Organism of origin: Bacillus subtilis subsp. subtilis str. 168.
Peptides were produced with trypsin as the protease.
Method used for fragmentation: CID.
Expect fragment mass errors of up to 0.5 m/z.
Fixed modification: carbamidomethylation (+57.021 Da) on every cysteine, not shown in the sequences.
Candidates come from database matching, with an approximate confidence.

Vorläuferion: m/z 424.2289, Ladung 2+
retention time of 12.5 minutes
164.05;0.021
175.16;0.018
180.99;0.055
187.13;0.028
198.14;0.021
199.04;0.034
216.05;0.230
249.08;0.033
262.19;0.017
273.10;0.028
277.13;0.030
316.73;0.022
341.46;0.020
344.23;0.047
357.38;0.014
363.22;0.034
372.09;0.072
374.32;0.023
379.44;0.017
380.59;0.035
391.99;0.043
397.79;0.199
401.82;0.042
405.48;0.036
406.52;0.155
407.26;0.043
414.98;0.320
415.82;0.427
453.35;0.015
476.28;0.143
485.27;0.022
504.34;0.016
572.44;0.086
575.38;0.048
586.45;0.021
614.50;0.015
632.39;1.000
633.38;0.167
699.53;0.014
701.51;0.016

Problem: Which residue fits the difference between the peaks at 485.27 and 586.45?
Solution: Measured gap 101.18 versus residue mass 101.05: a match to threonine (T).

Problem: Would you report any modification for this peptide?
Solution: No reportable modification.

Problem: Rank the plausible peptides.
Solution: SQGVLTDK
Assignment confidence: firm

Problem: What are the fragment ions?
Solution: 198.14 is b2-H2O; 199.04 is b2-NH3; 216.05 is b2; 262.19 is y2; 273.10 is b3; 316.73 is y6^2; 344.23 is a4; 363.22 is y3; 414.98 is parent-H2O^2; 476.28 is y4; 485.27 is b5; 575.38 is y5; 586.45 is b6; 632.39 is y6; 633.38 is y6 13C

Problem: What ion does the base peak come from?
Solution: For m/z 632.39, the assignment is y6: the last 6 residues (GVLTDK), charge 1+.

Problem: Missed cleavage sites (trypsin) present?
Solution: There are none.

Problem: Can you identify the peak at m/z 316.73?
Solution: What appears at m/z 316.73 is y6^2, namely the last 6 residues (GVLTDK), charge 2+.

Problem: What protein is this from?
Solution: Small ribosomal subunit protein uS8 (rpsH, P12879), residues 109 to 116.